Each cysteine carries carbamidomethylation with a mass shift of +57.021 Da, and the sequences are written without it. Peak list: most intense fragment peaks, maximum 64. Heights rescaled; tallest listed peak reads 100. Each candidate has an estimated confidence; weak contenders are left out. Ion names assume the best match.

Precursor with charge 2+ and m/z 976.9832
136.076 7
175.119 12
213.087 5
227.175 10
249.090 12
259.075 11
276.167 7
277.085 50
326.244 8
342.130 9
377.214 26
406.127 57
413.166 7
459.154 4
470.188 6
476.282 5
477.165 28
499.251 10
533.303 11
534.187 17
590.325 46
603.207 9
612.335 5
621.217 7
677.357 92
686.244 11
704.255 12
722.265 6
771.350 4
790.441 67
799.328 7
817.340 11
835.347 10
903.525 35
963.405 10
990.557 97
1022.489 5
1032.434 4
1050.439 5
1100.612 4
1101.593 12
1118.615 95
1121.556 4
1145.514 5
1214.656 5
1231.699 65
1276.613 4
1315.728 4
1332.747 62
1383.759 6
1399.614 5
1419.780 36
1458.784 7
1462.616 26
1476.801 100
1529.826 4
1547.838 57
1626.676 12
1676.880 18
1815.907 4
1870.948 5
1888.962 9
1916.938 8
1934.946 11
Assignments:
175.119 → y(1) +R
276.167 → y(2) +T
377.214 → y(3) +T
476.282 → y(4) +V
533.303 → y(5) +G
590.325 → y(6) +G
677.357 → y(7) +S
790.441 → y(8) +L
903.525 → y(9) +L
990.557 → y(10) +S
1118.615 → y(11) +Q
1231.699 → y(12) +L
1332.747 → y(13) +T
1419.780 → y(14) +S
1476.801 → y(15) +G
1547.838 → y(16) +A
1676.880 → y(17) +E
277.085 → b(2) +M[Oxidation]E
406.127 → b(3) +E
477.165 → b(4) +A
534.187 → b(5) +G
621.217 → b(6) +S
722.265 → b(7) +T
835.347 → b(8) +L
963.405 → b(9) +Q
1050.439 → b(10) +S
1276.613 → b(12) +LL
1100.612 → y(11)-H2O
1101.593 → y(11)-NH3
1315.728 → y(13)-NH3
1458.784 → y(15)-H2O
1529.826 → y(16)-H2O
213.087 → b(2)-CH4SO
259.075 → b(2)-H2O
342.130 → b(3)-CH4SO
413.166 → b(4)-CH4SO
459.154 → b(4)-H2O
470.188 → b(5)-CH4SO
603.207 → b(6)-H2O
704.255 → b(7)-H2O
771.350 → b(8)-CH4SO
817.340 → b(8)-H2O
1032.434 → b(10)-H2O
1145.514 → b(11)-H2O
249.090 → a(2)
227.175 → internal-LL
ID: M[Oxidation]EEAGSTLQSLLSGGVTTR [confident, 99%]
Modified residues: oxidation on M1; Precursor error: -0.1 ppm; Bond coverage: 17 of 18; Protein: Uncharacterized protein LOC104210286 isoform X1 (LOC104210286, A0A1U7V6U3); Protein positions: 496-514; Neutral mass: 1951.952 Da; Order taken from the database: M1-E2

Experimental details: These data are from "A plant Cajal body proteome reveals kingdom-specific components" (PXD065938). The origin of the sample is Nicotiana benthamiana. Sample details: material: leaf nuclear fractions and isolated Cajal bodies; extract: fluorescence-activated sorted nuclei and particles, crosslink reversed; method: label-free, Orbitrap Exploris 480, top20 HCD; pooled peak list. Peptides were produced with trypsin as the protease. Peaks come from MaxQuant's processed lists, in which most multiply charged fragments are given as 1+.